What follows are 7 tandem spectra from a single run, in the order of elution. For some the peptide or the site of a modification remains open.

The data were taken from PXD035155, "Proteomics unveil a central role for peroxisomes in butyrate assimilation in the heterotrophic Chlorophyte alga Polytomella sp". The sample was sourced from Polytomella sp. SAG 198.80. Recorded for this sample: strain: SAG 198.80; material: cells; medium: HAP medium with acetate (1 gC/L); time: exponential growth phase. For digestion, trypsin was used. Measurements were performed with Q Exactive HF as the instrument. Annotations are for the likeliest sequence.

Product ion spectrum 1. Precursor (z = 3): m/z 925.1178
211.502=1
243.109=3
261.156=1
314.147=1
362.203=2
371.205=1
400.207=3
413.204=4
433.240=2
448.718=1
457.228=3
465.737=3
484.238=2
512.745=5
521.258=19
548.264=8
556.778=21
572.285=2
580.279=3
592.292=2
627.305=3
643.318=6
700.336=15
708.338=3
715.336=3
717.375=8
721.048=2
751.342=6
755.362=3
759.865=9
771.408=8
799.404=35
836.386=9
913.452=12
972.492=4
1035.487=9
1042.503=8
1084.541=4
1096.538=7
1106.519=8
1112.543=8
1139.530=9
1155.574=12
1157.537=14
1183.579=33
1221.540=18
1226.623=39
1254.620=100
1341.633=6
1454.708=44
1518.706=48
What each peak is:
mz,ion
261.156,y2 +NK
362.203,y3 +T
433.240,y4 +A
580.279,y5 +M(ox)
708.338,y6 +Q
836.386,y7 +Q
1035.487,y9 +AQ
1106.519,y10 +A
1221.540,y11 +D
1518.706,y14 +PSL
759.865,y14²⁺
371.205,b3 +RVD
572.285,b5 +SN
643.318,b6 +A
700.336,b7 +G
799.404,b8 +V
400.207,b8²⁺
913.452,b9 +N
457.228,b9²⁺
521.258,b10²⁺ +Q
1112.543,b11 +A
556.778,b11²⁺
1183.579,b12 +A
592.292,b12²⁺
1254.620,b13 +A
751.342,y14-NH3²⁺
448.718,b9-NH3²⁺
512.745,b10-NH3²⁺
548.264,b11-NH3²⁺
771.408,a8
1226.623,a13
243.109,int. NQ
314.147,int. NQA
413.204,int. PSLD
484.238,int. PSLDA
Match: RVDSNAGVNQAAAPSLDAAQQQM(ox)ATNK isolated at M+1
Confidence: confident
Also possible: nothing close
Formula: C111H186N38O43S; Intensity explained: 77%; From protein: CBS domain-containing protein (PPAR00522_LOCUS7552, A0A7S0YE05)

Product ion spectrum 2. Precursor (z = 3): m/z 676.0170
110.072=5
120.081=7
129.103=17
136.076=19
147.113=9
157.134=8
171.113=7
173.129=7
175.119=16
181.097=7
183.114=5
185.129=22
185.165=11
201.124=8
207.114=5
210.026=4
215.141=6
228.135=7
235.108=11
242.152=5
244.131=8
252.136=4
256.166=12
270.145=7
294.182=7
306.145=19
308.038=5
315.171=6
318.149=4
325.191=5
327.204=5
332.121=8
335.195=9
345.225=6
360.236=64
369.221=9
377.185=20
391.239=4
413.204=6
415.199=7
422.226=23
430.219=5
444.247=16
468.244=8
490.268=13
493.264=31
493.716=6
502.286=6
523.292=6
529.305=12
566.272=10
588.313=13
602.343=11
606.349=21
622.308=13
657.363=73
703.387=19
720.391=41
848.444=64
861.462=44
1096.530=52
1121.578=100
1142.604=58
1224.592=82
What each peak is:
mz,ion
147.113,y1 +K
335.195,y3 +ST
422.226,y4 +S
493.264,y5 +A
606.349,y6 +I
720.391,y7 +N
848.444,y8 +Q
1096.530,y10 +TM(ox)
1224.592,y12 +GA
185.129,b2 +IA
256.166,b3 +A
490.268,b5 +YA
129.103,y1-H2O
157.134,a2
242.152,int. LGA
252.136,int. APT-H2O
270.145,int. APT
306.145,int. AAY
377.185,int. AAYA
136.076,immonium Y
Match: IAAYAPTLGATM(ox)QNIASSTK isolated at M+1
Confidence: confident
Also possible: nothing close
Formula: C87H145N23O30S; Intensity explained: 42%; From protein: Uncharacterized protein (PPAR00522_LOCUS11476, A0A7S0UXZ8)

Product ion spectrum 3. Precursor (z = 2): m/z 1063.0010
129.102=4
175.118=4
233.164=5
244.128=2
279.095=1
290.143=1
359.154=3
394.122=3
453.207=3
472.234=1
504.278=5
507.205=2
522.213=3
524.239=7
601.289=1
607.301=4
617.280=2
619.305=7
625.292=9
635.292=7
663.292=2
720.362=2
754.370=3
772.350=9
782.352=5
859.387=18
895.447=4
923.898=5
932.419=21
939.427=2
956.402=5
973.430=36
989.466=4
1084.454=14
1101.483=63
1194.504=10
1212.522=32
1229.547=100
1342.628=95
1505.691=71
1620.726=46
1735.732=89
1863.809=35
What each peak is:
mz,ion
175.118,y1 +R
290.143,y2 +D
453.207,y3 +Y
524.239,y4 +A
625.292,y5 +T
772.350,y6 +F
859.387,y7 +S
973.430,y8 +N
1101.483,y9 +Q
1229.547,y10 +Q
1342.628,y11 +L
1505.691,y12 +Y
1620.726,y13 +D
1735.732,y14 +D
932.419,y15²⁺ +K
504.278,b4
619.305,b5 +D
895.447,b7 +YL
956.402,y8-NH3
1084.454,y9-NH3
1212.522,y10-NH3
923.898,y15-NH3²⁺
601.289,b5-H2O
233.164,a2
244.128,int. KD
279.095,int. DY
359.154,int. KDD
394.122,int. DDY
472.234,int. IKDD
507.205,int. DDYL
522.213,int. KDDY
Match: FIKDDYLQQNSFTAYDR isolated at M+1
Confidence: confident
Also possible: nothing close
Formula: C96H138N24O31; Intensity explained: 89%; From protein: H(+)-transporting two-sector ATPase (PPAR00522_LOCUS7494, A0A6U0VAK8)

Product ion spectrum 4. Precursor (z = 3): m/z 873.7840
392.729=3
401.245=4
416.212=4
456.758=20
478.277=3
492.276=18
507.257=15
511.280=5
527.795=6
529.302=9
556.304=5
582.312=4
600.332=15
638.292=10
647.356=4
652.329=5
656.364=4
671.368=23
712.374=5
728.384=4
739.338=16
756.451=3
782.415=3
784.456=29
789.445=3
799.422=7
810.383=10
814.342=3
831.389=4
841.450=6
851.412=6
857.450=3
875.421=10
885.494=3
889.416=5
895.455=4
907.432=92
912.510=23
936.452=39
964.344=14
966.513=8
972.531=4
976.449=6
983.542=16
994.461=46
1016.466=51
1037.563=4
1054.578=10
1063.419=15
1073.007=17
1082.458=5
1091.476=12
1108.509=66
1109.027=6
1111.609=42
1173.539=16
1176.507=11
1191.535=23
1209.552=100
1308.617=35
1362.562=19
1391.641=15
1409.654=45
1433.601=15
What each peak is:
mz,ion
507.257,y4
600.332,b6
671.368,b7 +A
784.456,b8 +L
1111.609,b11 +NNV
851.412,y15-H2O²⁺
Match: ITNALSALNNVSVIDEEVLDSC(cam)LK isolated at M+2
Confidence: tentative
Also possible: nothing close

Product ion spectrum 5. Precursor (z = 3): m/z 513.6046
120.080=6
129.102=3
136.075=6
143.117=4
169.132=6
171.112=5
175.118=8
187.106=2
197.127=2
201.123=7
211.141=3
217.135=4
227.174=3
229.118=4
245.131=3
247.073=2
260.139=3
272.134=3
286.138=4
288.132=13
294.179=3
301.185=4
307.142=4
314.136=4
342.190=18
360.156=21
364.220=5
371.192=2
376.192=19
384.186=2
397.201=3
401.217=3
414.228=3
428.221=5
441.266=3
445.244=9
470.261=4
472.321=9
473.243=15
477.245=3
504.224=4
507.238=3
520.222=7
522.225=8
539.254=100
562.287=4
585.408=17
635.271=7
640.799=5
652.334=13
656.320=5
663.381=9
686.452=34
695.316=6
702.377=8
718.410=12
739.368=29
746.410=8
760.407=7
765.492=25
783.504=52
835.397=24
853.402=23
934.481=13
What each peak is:
mz,ion
175.118,y1 +R
376.192,y3 +SN
539.254,y4 +Y
652.334,y5 +L
739.368,y6 +S
853.402,y7 +N
245.131,b2 +LM
360.156,b3 +D
473.243,b4 +I
272.134,y2-NH3
522.225,y4-NH3
835.397,y7-H2O
217.135,a2
445.244,a4
201.123,int. SL
227.174,int. II
229.118,int. DI
247.073,int. MD
441.266,int. DIIV
136.075,immonium Y
Match: LMDIIVNSLYSNR isolated at M+1
Confidence: confident
Also possible: nothing close
Formula: C67H112N18O21S; Intensity explained: 47%

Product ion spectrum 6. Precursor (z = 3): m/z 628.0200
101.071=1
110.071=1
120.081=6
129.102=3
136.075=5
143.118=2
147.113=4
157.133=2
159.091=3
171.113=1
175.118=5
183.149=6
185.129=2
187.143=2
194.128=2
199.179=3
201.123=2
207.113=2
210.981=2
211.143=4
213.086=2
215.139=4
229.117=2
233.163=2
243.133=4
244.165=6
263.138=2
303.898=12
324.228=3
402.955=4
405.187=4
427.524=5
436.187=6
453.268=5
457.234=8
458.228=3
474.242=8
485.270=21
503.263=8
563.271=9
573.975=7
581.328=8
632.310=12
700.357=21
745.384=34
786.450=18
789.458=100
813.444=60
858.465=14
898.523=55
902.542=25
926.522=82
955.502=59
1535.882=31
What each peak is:
mz,ion
147.113,y1 +K
244.165,y2 +P
503.263,y4 +QM
632.310,y5 +E
745.384,y6 +L
858.465,y7 +I
243.133,b2 +IE
700.357,b6
813.444,b7 +L
926.522,b8 +L
129.102,y1-H2O
215.139,a2
324.228,int. LLP
453.268,int. PILE
581.328,int. PILEQ
101.071,immonium Q
Match: IESVRDLLPILEQMPK isolated at M+1
Confidence: confident
Also possible: nothing close
Formula: C84H145N21O25S; Intensity explained: 38%; From protein: Uncharacterized protein (PPAR00522_LOCUS17407, A0A7S0VAL2)

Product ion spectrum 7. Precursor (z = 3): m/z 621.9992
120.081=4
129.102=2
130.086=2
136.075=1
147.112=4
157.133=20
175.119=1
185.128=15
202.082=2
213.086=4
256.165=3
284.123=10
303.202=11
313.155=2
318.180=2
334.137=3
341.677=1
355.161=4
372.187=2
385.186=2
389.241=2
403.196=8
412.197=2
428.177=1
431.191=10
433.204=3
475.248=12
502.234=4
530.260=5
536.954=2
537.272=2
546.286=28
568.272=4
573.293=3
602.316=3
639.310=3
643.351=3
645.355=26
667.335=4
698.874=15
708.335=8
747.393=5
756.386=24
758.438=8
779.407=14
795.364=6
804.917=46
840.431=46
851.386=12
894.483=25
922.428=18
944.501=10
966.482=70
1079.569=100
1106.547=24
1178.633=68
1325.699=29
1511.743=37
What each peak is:
mz,ion
147.112,y1 +K
303.202,y3 +GV
475.248,y5 +GD
546.286,y6 +A
645.355,y7 +V
758.438,y8 +I
966.482,y10 +GE(na)
1079.569,y11 +L
1178.633,y12 +V
1325.699,y13 +F
698.874,y14²⁺ +A
756.386,y15²⁺ +D
804.917,y16²⁺ +P
840.431,y17²⁺ +A
185.128,b2 +AI
256.165,b3 +A
1106.547,b11
129.102,y1-H2O
130.086,y1-NH3
157.133,a2
213.086,int. PD
284.123,int. APD
318.180,int. AFV
334.137,int. DAF
355.161,int. APDA
431.191,int. PDAF
433.204,int. DAFV
530.260,int. PDAFV
120.081,immonium F
Match: AIAPDAFVLGEIVAGDGVK, carrying a sodium ion in place of a proton (+21.982 Da) at an undetermined site
Confidence: fairly confident
Also possible: nothing close
From protein: Phosphoribosylformylglycinamidine cyclo-ligase (PPAR00522_LOCUS17058, A0A7S0VJZ2)